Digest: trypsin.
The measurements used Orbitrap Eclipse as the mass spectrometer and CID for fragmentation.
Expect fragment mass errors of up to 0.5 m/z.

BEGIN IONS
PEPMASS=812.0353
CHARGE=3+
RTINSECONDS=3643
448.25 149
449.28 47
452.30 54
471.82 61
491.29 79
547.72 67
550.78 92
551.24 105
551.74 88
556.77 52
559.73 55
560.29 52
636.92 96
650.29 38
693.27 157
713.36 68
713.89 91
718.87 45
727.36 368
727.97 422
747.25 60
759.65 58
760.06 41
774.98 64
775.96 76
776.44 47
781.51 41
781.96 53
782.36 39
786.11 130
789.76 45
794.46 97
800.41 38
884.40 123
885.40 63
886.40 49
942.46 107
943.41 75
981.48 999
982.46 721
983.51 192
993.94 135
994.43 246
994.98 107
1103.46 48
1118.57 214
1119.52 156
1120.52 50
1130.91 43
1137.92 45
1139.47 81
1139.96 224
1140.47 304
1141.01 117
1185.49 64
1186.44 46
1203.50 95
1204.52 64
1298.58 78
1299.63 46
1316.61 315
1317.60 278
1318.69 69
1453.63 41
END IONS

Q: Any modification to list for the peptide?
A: Yes, this peptide carries a TMTpro tag on the N-terminus, carbamidomethylation on C2, carbamidomethylation on C7 and carbamidomethylation on C17.

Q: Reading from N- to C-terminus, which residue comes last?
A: Arginine (R).

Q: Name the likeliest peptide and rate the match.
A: (tmtpro)-FC(cam)GSGEC(cam)TIHPGYTDIC(cam)R
Confidence: 0.99
Also possible: none in contention

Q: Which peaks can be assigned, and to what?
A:
981.48 y8
982.46 y8 isotope
727.36 b10^2
1316.61 b9
1317.60 b9 isotope
994.43 b15^2
1118.57 y9
1119.52 y9 isotope
448.25 y3
884.40 y7
942.46 b6
1203.50 b8
550.78 y9-H2O^2
491.29 y8^2
1298.58 b9-H2O
775.96 b11^2
943.41 b6 isotope
1204.52 b8 isotope
1185.49 b8-H2O
885.40 y7 isotope
559.73 y9^2
452.30 b1
449.28 y3 isotope
1186.44 b8-H2O isotope
1299.63 b9-H2O isotope
1453.63 b10

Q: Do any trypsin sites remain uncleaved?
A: Missed cleavages: none.

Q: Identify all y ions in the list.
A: y3, y7, y8 and y9.

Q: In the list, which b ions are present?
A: b1, b6, b8, b9, b10, b11 and b15.